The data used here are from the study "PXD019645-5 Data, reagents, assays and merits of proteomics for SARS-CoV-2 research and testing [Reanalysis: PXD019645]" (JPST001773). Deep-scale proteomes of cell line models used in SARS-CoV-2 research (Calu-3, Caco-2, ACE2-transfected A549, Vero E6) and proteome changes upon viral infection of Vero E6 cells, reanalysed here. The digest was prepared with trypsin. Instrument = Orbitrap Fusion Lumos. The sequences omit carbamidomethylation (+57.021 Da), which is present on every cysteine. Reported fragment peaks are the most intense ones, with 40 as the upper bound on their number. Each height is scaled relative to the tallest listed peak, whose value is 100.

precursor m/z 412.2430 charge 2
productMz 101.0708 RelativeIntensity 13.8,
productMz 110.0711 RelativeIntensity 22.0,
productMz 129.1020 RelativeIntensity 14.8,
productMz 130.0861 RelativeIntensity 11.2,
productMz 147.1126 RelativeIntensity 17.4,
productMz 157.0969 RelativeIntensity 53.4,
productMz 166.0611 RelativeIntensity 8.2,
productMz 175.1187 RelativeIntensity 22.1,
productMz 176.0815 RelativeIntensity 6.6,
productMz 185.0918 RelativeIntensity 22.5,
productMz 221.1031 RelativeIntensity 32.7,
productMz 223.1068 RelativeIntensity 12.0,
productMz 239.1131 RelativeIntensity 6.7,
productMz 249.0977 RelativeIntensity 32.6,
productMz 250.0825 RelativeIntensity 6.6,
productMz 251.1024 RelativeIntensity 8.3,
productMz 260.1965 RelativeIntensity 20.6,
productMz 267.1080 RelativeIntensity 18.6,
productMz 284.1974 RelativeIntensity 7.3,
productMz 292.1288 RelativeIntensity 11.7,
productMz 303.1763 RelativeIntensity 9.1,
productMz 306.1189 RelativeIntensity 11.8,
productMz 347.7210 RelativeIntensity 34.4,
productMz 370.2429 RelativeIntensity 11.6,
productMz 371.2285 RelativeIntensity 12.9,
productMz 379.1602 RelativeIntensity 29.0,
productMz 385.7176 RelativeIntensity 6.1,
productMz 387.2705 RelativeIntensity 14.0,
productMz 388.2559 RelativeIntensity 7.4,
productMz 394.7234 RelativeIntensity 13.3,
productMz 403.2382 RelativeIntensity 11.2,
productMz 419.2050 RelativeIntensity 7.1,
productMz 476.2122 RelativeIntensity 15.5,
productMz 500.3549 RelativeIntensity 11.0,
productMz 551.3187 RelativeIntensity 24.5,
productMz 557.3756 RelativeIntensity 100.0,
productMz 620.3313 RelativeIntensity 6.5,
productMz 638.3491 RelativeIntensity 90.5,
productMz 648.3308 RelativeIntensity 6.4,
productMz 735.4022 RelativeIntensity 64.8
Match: EHGLLVR
Certainty: 0.99
Modified residues: none; Calculated mass: 822.4712 Da; Explained intensity: 37%; Backbone bonds with an ion: 5 of 6; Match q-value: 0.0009; Order not shown by the fragments: L5-V6
Annotated peaks:
| m/z | ion |
|---|---|
| 557.38 | y5 |
| 347.72 | y6²⁺ |
| 249.10 | b2-H2O |
| 175.12 | y1 |
| 110.07 | imm(H) |
| 267.11 | b2 |
| 387.27 | y3 |
| 306.12 | b3-H2O |
| 370.24 | y3-NH3 |
| 403.24 | p-H2O²⁺ |
| 500.35 | y4 |
| 284.20 | internal GLL |
| 419.21 | b4-H2O |
| 239.11 | a2 |